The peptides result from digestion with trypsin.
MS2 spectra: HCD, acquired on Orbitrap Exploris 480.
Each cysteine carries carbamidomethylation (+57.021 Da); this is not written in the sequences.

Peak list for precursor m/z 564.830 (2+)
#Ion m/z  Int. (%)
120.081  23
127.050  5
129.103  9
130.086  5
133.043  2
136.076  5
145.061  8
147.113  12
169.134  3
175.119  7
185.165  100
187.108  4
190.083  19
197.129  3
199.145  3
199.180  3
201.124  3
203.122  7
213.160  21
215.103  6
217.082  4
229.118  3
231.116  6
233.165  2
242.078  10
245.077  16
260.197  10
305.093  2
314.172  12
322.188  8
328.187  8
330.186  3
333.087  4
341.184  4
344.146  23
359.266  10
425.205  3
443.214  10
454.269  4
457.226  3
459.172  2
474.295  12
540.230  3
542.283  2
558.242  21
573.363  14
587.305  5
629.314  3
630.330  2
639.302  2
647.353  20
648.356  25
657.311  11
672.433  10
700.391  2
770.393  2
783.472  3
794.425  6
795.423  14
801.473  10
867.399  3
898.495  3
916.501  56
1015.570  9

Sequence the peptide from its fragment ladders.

The precursor at m/z 564.830 with charge 2+ has a neutral mass of 1127.645 Da.

The y ladder begins at 19.018 (water plus a proton) and is read from the C-terminus:
y1 147.113: +128.095 = K
y2 260.197: +113.084 = L/I
y3 359.266: +99.069 = V
y4 474.295: +115.029 = D
y5 573.363: +99.068 = V
y6 672.433: +99.070 = V
y7 801.473: +129.040 = E
y8 916.501: +115.028 = D
y9 1015.570: +99.069 = V
Delta (MH+ - last y): 113.08 = L/I

b fragments, read from the N-terminus, starting with one proton (1.007):
b2 213.160: +212.153 = possibly L/I + V (order not shown)
b3 328.187: +115.027 = D
b4 457.226: +129.039 = E
b? 770.393: +313.167 = unidentified residues
The whole peptide (MH+ - H2O) lies 340.25 above the last b ion, matching unidentified residues

Calculated mass 1127.644 Da; matched peptide LVDEVVDVLK. The mass differences alone cannot distinguish L from I.

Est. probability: 99%
Fragment ions:
y1-18: 129.103
y1-17: 130.086
y1: 147.113
a2: 185.165
internal-VD-28: 187.108
internal-VV: 199.145
internal-EV-28: 201.124
b2: 213.160
internal-VD: 215.103
internal-DE-28: 217.082
internal-EV: 229.118
internal-DE: 245.077
y2: 260.197
internal-VVD: 314.172
b3: 328.187
internal-VDE: 344.146
y3: 359.266
internal-VDEV: 443.214
b4: 457.226
y4: 474.295
y5: 573.363
y6: 672.433
b7: 770.393
y7: 801.473
y8-18: 898.495
y8: 916.501
y9: 1015.570